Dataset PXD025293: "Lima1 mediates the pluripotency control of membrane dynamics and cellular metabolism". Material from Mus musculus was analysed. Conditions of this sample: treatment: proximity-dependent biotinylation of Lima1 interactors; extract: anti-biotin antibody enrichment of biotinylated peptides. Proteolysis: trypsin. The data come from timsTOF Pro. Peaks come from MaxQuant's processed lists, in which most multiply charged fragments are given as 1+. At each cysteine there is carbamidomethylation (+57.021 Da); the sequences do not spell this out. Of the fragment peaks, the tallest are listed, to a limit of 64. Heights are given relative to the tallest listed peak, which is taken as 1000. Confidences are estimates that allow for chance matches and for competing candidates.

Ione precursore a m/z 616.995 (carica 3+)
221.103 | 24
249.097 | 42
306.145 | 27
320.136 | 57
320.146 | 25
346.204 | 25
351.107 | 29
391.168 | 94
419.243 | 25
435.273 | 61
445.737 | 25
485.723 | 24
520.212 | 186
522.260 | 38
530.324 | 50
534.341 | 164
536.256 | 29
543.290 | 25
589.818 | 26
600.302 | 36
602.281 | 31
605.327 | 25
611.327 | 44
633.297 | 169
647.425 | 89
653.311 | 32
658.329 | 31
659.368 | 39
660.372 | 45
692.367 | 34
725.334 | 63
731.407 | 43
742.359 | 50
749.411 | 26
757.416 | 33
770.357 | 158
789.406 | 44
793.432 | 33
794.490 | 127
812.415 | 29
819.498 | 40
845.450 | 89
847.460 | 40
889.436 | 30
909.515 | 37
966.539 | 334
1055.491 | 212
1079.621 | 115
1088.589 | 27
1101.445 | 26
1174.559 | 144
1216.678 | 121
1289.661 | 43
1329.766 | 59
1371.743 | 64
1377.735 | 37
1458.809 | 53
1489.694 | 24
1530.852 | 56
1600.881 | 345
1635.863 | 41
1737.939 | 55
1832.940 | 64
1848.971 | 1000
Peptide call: [-17.0265]-QHAAELHLGDFLVFLR
How sure: high, 99%
Elemental formula: C87H129N23O22 | Monoisotopic mass: 1847.9683 Da | Bond coverage: 13 of 15 | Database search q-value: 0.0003 | Source protein: HECT-type E3 ubiquitin transferase (Herc1, E9PZP8) | Organism: Mus musculus | Observed mass: 1847.963 Da | Residues whose order the peaks leave open: F14-R16
Labelled peaks: parent = 1848.971; y14 = 1600.881; y8 = 966.539; b10 = 1055.491; b5 = 520.212; b6 = 633.297; y4 = 534.341; b7 = 770.357; y6 = 794.490; y10 = 1216.678; y9 = 1079.621; b4 = 391.168; y5 = 647.425; y3 = 435.273; y11 = 1329.766; b3 = 320.136; y15 = 1737.939; y12 = 1458.809; a7 = 742.359; parent-NH3+++ = 611.327; b2 = 249.097; y7 = 909.515; b12++ = 658.329; a2 = 221.103